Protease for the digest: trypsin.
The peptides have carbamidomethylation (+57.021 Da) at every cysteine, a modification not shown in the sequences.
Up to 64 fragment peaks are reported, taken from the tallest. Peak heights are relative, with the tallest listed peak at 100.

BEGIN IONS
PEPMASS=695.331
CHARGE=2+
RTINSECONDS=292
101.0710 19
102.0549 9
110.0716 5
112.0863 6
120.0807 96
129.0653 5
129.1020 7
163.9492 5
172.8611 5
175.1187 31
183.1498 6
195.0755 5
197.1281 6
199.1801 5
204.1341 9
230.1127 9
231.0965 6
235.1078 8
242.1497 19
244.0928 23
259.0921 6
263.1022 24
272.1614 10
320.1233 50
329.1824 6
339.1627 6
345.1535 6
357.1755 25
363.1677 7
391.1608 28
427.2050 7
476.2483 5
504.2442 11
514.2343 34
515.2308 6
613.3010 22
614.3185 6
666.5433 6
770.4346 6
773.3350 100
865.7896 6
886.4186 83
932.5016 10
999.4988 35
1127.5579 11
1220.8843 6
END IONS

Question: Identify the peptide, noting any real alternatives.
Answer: FDGALICVSHDR
Chance of being right: 0.99

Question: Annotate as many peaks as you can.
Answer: y(1) 175.1187 | y(3) 427.2050 | y(4) 514.2343 | y(5) 613.3010 | y(6) 773.3350 | y(7) 886.4186 | y(8) 999.4988 | y(10) 1127.5579 | b(2) 263.1022 | b(3) 320.1233 | b(4) 391.1608 | b(5) 504.2442 | a(2) 235.1078 | a(4) 363.1677 | a(5) 476.2483 | int GA-CO 101.0710 | int GA 129.0653 | int GAL 242.1497 | int DGA 244.0928 | int DGAL 357.1755 | imm. H 110.0716 | imm. R-NH3 112.0863 | imm. F 120.0807

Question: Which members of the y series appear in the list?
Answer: y1, y3, y4, y5, y6, y7, y8 and y10.

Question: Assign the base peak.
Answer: Identity of m/z 773.3350: y(6) - the last 6 residues (CVSHDR), charge 1+.